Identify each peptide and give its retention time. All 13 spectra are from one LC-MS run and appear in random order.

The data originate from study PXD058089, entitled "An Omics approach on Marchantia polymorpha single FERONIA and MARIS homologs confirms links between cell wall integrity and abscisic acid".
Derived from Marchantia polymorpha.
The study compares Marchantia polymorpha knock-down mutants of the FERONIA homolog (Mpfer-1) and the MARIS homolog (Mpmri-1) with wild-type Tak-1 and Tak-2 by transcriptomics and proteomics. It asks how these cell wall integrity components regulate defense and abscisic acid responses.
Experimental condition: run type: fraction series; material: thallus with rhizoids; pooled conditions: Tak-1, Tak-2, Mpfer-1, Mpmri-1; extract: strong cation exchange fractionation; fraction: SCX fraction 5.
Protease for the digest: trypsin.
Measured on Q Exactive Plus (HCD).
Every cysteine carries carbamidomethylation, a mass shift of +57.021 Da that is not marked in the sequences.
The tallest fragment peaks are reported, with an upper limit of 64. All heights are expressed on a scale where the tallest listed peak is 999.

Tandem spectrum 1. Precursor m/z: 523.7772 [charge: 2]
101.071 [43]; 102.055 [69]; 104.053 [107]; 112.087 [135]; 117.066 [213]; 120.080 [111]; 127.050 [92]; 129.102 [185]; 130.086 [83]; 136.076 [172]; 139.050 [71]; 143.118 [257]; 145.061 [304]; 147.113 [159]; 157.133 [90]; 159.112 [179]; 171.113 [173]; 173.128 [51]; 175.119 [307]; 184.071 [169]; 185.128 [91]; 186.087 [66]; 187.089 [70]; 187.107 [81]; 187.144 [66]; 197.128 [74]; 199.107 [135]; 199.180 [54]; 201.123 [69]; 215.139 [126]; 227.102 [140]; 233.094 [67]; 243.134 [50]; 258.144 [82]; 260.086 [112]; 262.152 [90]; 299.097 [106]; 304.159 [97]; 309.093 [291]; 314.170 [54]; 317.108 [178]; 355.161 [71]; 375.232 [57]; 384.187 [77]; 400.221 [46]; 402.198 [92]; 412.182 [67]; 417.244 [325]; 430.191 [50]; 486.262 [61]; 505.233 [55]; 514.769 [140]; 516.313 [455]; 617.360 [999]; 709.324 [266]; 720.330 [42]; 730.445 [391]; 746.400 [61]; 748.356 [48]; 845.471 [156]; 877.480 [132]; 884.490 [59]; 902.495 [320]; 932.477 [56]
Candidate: GSGDLTVLER (very high, 99%)
Fragment assignments: 102.06 = E immonium, 112.09 = R-NH3 immonium, 117.07 = a2, 127.05 = b2-H2O, 145.06 = b2, 173.13 = TV-CO internal, 175.12 = y1, 184.07 = b3-H2O, 187.14 = LT-CO internal, 197.13 = LT-H2O internal, 201.12 = TV internal, 215.14 = LT internal, 243.13 = LE internal, 260.09 = SGD internal, 299.10 = b4-H2O, 304.16 = y2, 317.11 = b4, 400.22 = y3-NH3, 402.20 = a5, 412.18 = b5-H2O, 417.24 = y3, 430.19 = b5, 486.26 = y9-H2O(2+), 514.77 = parent-H2O(2+), 516.31 = y4, 617.36 = y5, 730.45 = y6, 845.47 = y7, 884.49 = y8-H2O, 902.50 = y8
RT (min): 52.0

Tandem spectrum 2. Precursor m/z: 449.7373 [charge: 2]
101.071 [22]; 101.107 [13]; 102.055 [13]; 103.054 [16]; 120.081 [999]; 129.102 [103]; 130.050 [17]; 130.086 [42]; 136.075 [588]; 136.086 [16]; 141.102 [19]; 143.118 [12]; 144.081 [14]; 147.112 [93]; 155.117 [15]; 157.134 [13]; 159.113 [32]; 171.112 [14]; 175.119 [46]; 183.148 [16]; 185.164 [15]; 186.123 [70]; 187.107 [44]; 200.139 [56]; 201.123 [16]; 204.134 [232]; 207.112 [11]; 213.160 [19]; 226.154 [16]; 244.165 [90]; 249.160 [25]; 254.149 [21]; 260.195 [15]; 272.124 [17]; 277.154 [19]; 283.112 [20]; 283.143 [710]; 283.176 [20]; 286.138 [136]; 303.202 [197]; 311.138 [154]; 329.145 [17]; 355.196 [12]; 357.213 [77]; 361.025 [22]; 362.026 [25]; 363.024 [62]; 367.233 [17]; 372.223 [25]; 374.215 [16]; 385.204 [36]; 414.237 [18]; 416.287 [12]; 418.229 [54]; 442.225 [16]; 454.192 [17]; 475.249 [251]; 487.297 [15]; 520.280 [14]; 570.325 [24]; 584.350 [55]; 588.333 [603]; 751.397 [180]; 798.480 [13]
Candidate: FYLGDVGK (very high, 99%)
Fragment assignments: 101.11 = K immonium, 120.08 = F immonium, 129.10 = y1-H2O, 130.09 = y1-NH3, 136.08 = Y immonium, 143.12 = LG-CO internal, 147.11 = y1, 171.11 = LG internal, 186.12 = y2-H2O, 187.11 = y2-NH3, 204.13 = y2, 249.16 = YL-CO internal, 272.12 = GDV internal, 277.15 = YL internal, 283.14 = a2, 286.14 = LGD internal, 303.20 = y3, 311.14 = b2, 329.15 = GDVG internal, 385.20 = LGDV internal, 418.23 = y4, 475.25 = y5, 570.33 = y6-H2O, 588.33 = y6, 751.40 = y7
RT (min): 60.4

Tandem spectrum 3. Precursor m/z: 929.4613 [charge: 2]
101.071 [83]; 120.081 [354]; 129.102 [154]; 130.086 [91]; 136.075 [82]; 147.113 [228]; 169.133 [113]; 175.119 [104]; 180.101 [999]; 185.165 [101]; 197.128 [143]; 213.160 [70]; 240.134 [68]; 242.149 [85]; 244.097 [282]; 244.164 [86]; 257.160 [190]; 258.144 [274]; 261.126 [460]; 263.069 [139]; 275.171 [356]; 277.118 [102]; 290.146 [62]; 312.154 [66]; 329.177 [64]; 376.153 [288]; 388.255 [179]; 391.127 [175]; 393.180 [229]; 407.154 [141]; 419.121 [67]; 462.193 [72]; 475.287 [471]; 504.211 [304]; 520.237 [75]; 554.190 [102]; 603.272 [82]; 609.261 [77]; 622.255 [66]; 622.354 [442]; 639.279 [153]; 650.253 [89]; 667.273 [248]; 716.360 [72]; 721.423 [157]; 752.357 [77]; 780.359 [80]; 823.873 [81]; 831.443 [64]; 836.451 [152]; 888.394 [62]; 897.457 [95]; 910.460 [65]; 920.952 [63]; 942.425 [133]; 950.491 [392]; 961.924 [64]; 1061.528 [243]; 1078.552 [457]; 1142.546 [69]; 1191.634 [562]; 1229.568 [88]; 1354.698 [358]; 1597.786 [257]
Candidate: LM[+15.9949]DQYLQNDVFSIQK (high, 90%)
Fragment assignments: 101.07 = Q immonium, 120.08 = F immonium, 129.10 = y1-H2O, 130.09 = y1-NH3, 136.08 = Y immonium, 147.11 = y1, 197.13 = b2-CH4SO, 242.15 = LQ internal, 257.16 = y2-H2O, 258.14 = y2-NH3, 261.13 = b2, 263.07 = M[+15.9949]D internal, 275.17 = y2, 312.15 = b3-CH4SO, 376.15 = b3, 388.26 = y3, 391.13 = M[+15.9949]DQ internal, 407.15 = DQY internal, 475.29 = y4, 504.21 = b4, 520.24 = DQYL internal, 554.19 = M[+15.9949]DQY internal, 603.27 = b5-CH4SO, 622.35 = y5, 639.28 = a5, 650.25 = b5-NH3, 667.27 = b5, 716.36 = b6-CH4SO, 721.42 = y6, 780.36 = b6, 836.45 = y7, 897.46 = parent-CH4SO(2+), 950.49 = y8, 1061.53 = y9-NH3, 1078.55 = y9, 1191.63 = y10, 1354.70 = y11, 1597.79 = y13
Another precursor seems to contribute: GVSSGGGQSSLGYLFGDDR/2 at m/z 929.93, with 175.12 = y1, 290.15 = y2, 462.19 = y4, 609.26 = y5, 942.43 = y8, 1142.55 = y10
RT (min): 80.7

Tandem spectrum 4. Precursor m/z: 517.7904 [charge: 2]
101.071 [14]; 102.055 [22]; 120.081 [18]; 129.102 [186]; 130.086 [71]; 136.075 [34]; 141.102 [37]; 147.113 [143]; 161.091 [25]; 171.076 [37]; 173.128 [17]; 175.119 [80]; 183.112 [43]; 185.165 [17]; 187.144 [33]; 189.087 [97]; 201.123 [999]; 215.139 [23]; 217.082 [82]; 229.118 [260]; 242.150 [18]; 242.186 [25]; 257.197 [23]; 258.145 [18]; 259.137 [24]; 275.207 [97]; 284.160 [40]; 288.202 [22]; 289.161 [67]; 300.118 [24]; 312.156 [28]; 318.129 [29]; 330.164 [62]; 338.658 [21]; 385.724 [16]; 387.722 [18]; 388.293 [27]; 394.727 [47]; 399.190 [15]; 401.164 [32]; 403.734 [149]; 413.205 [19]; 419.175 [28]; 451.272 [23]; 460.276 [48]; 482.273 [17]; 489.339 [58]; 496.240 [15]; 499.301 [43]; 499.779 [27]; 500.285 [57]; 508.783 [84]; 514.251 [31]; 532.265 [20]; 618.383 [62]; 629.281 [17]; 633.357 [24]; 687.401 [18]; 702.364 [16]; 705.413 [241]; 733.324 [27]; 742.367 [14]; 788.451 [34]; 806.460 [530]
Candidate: DLTSETIKK (very high, 99%)
Fragment assignments: 102.06 = E immonium, 129.10 = y1-H2O, 130.09 = y1-NH3, 147.11 = y1, 161.09 = TS-CO internal, 171.08 = TS-H2O internal, 187.14 = LT-CO internal, 189.09 = TS internal, 201.12 = a2, 215.14 = LT internal, 217.08 = SE internal, 229.12 = b2, 242.19 = IK internal, 257.20 = y2-H2O, 275.21 = y2, 300.12 = TSE-H2O internal, 312.16 = b3-H2O, 318.13 = TSE internal, 330.16 = b3, 388.29 = y3, 394.73 = y7-H2O(2+), 399.19 = b4-H2O, 403.73 = y7(2+), 419.18 = TSET internal, 451.27 = y8-H2O(2+), 460.28 = y8(2+), 489.34 = y4, 508.78 = parent-H2O(2+), 618.38 = y5, 629.28 = b6-H2O, 687.40 = y6-H2O, 705.41 = y6, 742.37 = b7-H2O, 788.45 = y7-H2O, 806.46 = y7
RT (min): 27.7

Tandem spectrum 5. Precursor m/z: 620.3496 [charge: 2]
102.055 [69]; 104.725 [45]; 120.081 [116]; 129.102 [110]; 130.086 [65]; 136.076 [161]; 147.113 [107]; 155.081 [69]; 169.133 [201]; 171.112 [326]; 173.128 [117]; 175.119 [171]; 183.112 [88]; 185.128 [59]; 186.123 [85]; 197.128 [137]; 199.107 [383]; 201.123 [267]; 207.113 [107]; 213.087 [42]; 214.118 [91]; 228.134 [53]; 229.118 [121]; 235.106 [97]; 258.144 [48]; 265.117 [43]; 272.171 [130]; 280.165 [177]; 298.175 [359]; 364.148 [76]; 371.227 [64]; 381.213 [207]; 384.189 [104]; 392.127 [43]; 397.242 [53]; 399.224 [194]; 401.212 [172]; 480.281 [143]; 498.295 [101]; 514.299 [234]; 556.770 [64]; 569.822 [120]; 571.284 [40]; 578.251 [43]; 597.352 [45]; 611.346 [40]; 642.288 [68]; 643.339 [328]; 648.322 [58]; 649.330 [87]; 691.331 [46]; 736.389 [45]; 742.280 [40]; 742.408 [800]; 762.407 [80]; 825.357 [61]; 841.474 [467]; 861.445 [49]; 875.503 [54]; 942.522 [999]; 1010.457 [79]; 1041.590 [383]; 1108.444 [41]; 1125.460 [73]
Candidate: TPVTVVEIPER (very high, 99%)
Fragment assignments: 102.06 = E immonium, 169.13 = PV-CO internal, 171.11 = a2, 173.13 = VT-CO internal, 175.12 = y1, 183.11 = VT-H2O internal, 197.13 = PV internal, 199.11 = b2, 201.12 = VT internal, 229.12 = VE internal, 280.17 = b3-H2O, 298.18 = b3, 371.23 = a4, 381.21 = b4-H2O, 384.19 = y3-NH3, 397.24 = PVTV internal, 399.22 = b4, 401.21 = y3, 480.28 = b5-H2O, 498.30 = b5, 514.30 = y4, 569.82 = y10(2+), 597.35 = b6, 611.35 = parent-H2O(2+), 643.34 = y5, 742.41 = y6, 841.47 = y7, 942.52 = y8, 1041.59 = y9
RT (min): 66.9

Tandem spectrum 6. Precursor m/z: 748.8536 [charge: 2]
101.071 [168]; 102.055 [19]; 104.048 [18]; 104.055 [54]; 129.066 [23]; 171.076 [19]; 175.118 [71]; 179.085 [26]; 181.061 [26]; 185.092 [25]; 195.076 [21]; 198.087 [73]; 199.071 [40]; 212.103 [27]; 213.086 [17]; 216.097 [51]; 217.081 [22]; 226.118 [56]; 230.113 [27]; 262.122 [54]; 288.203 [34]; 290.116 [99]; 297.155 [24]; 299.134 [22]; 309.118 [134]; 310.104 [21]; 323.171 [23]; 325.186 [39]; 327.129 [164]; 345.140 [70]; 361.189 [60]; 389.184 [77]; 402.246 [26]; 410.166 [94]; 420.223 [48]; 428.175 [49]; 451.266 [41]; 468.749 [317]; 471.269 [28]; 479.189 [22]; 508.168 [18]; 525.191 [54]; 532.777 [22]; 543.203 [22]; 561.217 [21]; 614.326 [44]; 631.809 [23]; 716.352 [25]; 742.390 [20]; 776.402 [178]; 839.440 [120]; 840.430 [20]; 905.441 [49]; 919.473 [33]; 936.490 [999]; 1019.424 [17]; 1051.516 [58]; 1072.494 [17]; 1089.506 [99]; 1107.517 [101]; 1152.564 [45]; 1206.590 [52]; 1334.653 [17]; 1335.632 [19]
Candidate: ESQTDPPQYYLR (very high, 99%)
Fragment assignments: 101.07 = Q immonium, 102.06 = a1, 175.12 = y1, 185.09 = DP-CO internal, 198.09 = SQ-H2O internal, 199.07 = b2-H2O, 212.10 = QT-H2O internal, 213.09 = DP internal, 216.10 = SQ internal, 217.08 = b2, 226.12 = PQ internal, 230.11 = QT internal, 288.20 = y2, 323.17 = PPQ internal, 327.13 = b3-H2O, 345.14 = b3, 389.18 = PQY internal, 420.22 = y6(2+), 428.18 = b4-H2O, 451.27 = y3, 468.75 = y7(2+), 543.20 = b5-H2O, 561.22 = b5, 614.33 = y4, 631.81 = y10-H2O(2+), 742.39 = y5, 839.44 = y6, 919.47 = y7-NH3, 936.49 = y7, 1051.52 = y8, 1152.56 = y9
RT (min): 54.6

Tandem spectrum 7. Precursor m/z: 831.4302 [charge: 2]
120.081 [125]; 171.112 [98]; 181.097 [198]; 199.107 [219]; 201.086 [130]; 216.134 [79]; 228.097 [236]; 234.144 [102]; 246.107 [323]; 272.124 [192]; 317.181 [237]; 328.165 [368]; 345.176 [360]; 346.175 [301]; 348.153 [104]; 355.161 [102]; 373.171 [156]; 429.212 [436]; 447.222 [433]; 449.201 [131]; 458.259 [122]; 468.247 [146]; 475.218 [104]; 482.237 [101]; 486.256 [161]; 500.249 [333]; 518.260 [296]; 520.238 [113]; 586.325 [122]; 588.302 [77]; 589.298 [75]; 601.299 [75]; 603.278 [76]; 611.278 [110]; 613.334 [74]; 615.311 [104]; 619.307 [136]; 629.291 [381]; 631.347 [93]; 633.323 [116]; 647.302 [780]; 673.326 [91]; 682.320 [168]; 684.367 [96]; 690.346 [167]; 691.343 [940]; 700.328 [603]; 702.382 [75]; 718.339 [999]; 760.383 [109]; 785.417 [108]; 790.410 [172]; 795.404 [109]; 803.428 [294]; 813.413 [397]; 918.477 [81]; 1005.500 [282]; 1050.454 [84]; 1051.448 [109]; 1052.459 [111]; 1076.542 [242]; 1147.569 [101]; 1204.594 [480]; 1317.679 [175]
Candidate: SSAVLGAASQVPCSLSK (very high, 99%)
Fragment assignments: 216.13 = y2-H2O, 228.10 = b3-H2O, 234.14 = y2, 246.11 = b3, 317.18 = a4, 345.18 = b4, 458.26 = b5, 673.33 = y6-H2O, 691.34 = y6, 790.41 = y7, 918.48 = y8, 1005.50 = y9, 1076.54 = y10, 1147.57 = y11, 1204.59 = y12, 1317.68 = y13
RT (min): 69.8

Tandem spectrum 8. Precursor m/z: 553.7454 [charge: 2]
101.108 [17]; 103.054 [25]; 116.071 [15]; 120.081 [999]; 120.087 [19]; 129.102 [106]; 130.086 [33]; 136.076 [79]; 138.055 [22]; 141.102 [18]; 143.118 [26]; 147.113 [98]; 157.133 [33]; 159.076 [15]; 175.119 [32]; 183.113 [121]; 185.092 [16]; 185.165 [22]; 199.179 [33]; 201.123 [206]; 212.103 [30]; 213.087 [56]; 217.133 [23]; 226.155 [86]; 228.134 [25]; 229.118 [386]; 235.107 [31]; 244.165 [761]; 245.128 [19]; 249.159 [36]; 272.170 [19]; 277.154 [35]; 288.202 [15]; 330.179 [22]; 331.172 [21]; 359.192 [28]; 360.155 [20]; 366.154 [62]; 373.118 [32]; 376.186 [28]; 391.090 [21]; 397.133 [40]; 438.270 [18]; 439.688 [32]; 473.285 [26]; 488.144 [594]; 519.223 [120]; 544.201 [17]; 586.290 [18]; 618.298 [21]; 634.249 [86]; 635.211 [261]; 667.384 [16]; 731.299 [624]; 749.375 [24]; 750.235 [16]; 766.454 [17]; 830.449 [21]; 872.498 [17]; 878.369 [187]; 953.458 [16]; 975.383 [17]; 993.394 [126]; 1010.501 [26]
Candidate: LDFPDCDPK (very high, 99%)
Fragment assignments: 101.11 = K immonium, 120.08 = F immonium, 129.10 = y1-H2O, 130.09 = y1-NH3, 147.11 = y1, 185.09 = PD-CO internal, 201.12 = a2, 213.09 = PD internal, 217.13 = FP-CO internal, 226.16 = y2-H2O, 229.12 = b2, 244.17 = y2, 245.13 = FP internal, 359.19 = y3, 360.16 = DFP internal, 366.15 = y6(2+), 373.12 = PDC internal, 376.19 = b3, 391.09 = DCD internal, 439.69 = y7(2+), 488.14 = PDCD internal, 519.22 = y4, 634.25 = y5, 731.30 = y6, 878.37 = y7, 975.38 = y8-H2O, 993.39 = y8
RT (min): 53.7

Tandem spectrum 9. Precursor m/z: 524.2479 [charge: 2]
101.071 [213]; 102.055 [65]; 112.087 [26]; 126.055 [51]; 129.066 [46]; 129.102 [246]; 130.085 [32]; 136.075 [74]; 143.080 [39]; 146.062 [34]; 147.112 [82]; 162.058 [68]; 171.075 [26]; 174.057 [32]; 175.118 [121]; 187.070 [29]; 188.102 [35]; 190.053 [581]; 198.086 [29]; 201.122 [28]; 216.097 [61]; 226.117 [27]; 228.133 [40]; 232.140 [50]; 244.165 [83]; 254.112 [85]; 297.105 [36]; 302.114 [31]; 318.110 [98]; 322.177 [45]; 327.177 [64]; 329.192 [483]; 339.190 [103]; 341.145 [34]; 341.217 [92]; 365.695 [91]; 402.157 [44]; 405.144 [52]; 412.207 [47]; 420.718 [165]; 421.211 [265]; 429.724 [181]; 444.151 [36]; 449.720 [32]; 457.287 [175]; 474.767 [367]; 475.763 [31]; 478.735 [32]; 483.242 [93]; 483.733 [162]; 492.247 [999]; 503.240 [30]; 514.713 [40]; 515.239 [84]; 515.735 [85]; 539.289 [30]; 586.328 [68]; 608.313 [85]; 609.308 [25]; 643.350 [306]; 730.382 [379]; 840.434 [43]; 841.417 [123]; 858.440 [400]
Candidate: [+42.0106]-M[+15.9949]QSGEKPGR (very high, 99%)
Fragment assignments: 101.07 = Q immonium, 102.06 = E immonium, 112.09 = R-NH3 immonium, 162.06 = a1, 175.12 = y1, 187.07 = GE internal, 188.10 = QS-CO internal, 190.05 = b1, 198.09 = QS-H2O internal, 216.10 = QS internal, 232.14 = y2, 254.11 = b2-CH4SO, 318.11 = b2, 322.18 = y6(2+), 329.19 = y3, 341.15 = b3-CH4SO, 365.70 = y7(2+), 402.16 = QSGE internal, 405.14 = b3, 420.72 = y8-H2O(2+), 421.21 = y8-NH3(2+), 429.72 = y8(2+), 444.15 = b4-H2O, 457.29 = y4, 492.25 = parent-CH4SO(2+), 515.24 = parent-H2O(2+), 515.74 = parent-NH3(2+), 586.33 = y5, 643.35 = y6, 730.38 = y7, 840.43 = y8-H2O, 841.42 = y8-NH3, 858.44 = y8
RT (min): 17.2

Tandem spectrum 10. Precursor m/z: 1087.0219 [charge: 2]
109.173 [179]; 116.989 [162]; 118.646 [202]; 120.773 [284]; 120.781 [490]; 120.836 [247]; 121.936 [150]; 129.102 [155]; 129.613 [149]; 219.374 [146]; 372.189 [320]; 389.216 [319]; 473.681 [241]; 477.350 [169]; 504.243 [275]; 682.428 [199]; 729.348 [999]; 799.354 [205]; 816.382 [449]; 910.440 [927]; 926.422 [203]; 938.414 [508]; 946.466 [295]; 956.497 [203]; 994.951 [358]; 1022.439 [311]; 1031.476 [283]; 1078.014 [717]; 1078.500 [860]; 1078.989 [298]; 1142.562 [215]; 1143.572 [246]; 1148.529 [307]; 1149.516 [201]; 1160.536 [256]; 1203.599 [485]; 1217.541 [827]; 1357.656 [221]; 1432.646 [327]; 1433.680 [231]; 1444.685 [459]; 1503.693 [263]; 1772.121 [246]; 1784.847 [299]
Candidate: LALNEEASKGESGASPQDQNK (very high, 99%)
Fragment assignments: 129.10 = y1-H2O, 372.19 = y3-NH3, 389.22 = y3, 504.24 = y4, 729.35 = y6, 799.35 = y7-NH3, 816.38 = y7, 926.42 = y9-H2O, 938.41 = y18(2+), 956.50 = b9, 994.95 = y19(2+), 1031.48 = y10, 1078.01 = parent-H2O(2+), 1078.50 = parent-NH3(2+), 1142.56 = b11, 1143.57 = b11 iso1, 1160.54 = y11, 1217.54 = y12, 1357.66 = b14, 1432.65 = y14, 1444.69 = b15, 1503.69 = y15, 1784.85 = b18
RT (min): 36.7

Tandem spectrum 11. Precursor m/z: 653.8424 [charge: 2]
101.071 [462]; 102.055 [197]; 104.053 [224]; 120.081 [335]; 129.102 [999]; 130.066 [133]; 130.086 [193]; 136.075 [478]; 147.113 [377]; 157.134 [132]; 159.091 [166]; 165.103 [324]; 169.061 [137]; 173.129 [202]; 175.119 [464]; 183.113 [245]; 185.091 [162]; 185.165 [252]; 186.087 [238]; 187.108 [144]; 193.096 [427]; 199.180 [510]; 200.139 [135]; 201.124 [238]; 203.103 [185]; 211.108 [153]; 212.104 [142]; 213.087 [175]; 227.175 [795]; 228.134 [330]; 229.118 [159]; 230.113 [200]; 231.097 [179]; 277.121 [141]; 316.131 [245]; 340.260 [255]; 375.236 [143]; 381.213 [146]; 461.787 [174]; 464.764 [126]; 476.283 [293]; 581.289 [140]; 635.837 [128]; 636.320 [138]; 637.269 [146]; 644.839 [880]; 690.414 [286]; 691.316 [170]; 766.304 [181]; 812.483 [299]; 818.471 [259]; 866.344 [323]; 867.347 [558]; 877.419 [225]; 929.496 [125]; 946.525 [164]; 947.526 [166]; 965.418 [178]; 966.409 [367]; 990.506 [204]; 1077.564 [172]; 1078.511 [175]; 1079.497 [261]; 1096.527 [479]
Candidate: QTMQQTITSLR (very high, 99%)
Fragment assignments: 101.07 = a1, 104.05 = M immonium, 175.12 = y1, 212.10 = b2-H2O, 213.09 = b2-NH3, 230.11 = b2, 375.24 = y3, 464.76 = y8-H2O(2+), 476.28 = y4, 644.84 = parent-H2O(2+), 690.41 = y6, 818.47 = y7, 929.50 = y8-NH3, 946.53 = y8, 947.53 = y8 iso1, 1077.56 = y9
RT (min): 62.3

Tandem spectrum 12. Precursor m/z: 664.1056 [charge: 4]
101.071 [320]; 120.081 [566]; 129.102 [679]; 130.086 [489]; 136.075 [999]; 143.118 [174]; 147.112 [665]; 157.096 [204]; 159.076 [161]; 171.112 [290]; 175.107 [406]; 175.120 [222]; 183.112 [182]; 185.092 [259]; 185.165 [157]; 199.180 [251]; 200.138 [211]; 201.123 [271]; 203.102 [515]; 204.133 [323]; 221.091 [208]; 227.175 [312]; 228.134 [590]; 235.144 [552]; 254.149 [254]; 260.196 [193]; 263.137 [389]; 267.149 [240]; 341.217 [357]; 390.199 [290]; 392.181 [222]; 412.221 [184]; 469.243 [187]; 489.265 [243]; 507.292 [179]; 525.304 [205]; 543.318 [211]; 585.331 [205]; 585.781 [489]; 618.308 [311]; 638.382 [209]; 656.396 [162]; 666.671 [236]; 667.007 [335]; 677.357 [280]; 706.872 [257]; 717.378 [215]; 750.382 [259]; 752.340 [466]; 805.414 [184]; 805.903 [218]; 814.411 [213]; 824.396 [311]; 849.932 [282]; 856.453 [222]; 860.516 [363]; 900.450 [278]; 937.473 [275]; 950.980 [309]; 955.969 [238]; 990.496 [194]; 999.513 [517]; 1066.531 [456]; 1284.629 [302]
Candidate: TTGGILLPTTAQSKPQGGEVVEVGEGK (very high, 99%)
Fragment assignments: 101.07 = Q immonium, 129.10 = y1-H2O, 130.09 = y1-NH3, 143.12 = GI-CO internal, 147.11 = y1, 157.10 = VG internal, 159.08 = TG internal, 171.11 = GI internal, 175.11 = a2, 185.09 = b2-H2O, 199.18 = IL-CO internal, 203.10 = b2, 204.13 = y2, 227.18 = IL internal, 228.13 = GGI internal, 341.22 = GGIL internal, 390.20 = y4, 412.22 = b5-H2O, 489.27 = y5, 525.30 = b6-H2O, 543.32 = b6, 585.78 = y12-NH3(2+), 618.31 = y6, 638.38 = b7-H2O, 656.40 = b7, 666.67 = y20(3+), 667.01 = y20(3+) iso1, 706.87 = y14(2+), 717.38 = y7, 750.38 = y15(2+), 805.41 = y16-H2O(2+), 805.90 = y16-NH3(2+), 814.41 = y16(2+), 849.93 = y17(2+), 900.45 = y18(2+), 950.98 = y19(2+), 990.50 = y20-H2O(2+), 999.51 = y20(2+), 1284.63 = y13
RT (min): 73.7

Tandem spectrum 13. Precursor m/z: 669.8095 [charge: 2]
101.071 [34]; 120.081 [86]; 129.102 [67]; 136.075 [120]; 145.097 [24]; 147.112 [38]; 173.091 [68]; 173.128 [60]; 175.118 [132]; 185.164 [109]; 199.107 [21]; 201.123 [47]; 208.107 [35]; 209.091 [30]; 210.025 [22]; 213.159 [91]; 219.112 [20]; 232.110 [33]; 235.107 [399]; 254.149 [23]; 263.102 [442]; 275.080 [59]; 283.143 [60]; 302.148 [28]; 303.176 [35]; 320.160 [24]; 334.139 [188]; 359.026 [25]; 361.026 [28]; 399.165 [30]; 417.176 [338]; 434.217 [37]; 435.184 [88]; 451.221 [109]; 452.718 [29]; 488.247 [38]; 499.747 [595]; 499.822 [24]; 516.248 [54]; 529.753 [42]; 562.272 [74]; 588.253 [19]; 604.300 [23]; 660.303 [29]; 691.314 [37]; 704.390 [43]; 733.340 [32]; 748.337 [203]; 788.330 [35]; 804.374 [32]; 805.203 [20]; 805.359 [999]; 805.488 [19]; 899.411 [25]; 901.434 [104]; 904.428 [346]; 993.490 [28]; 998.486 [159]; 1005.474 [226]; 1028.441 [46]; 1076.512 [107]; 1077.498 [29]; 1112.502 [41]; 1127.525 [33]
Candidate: DFATVGGEQMQR (very high, 99%)
Fragment assignments: 101.07 = Q immonium, 120.08 = F immonium, 145.10 = AT-CO internal, 173.09 = AT internal, 173.13 = TV-CO internal, 175.12 = y1, 201.12 = TV internal, 219.11 = FA internal, 235.11 = a2, 263.10 = b2, 302.15 = FAT-H2O internal, 303.18 = y2, 320.16 = FAT internal, 334.14 = b3, 417.18 = b4-H2O, 434.22 = y3, 435.18 = b4, 452.72 = y8(2+), 516.25 = b5-H2O, 529.75 = y10-H2O(2+), 562.27 = y4, 691.31 = y5, 748.34 = y6, 788.33 = y7-NH3, 805.36 = y7, 904.43 = y8, 1005.47 = y9, 1076.51 = y10
Another precursor seems to contribute: VLEPPAEASVGDR/2 at m/z 670.35, with 213.16 = b2, 604.30 = y6, 733.34 = y7, 901.43 = y9, 998.49 = y10, 1127.53 = y11
RT (min): 51.5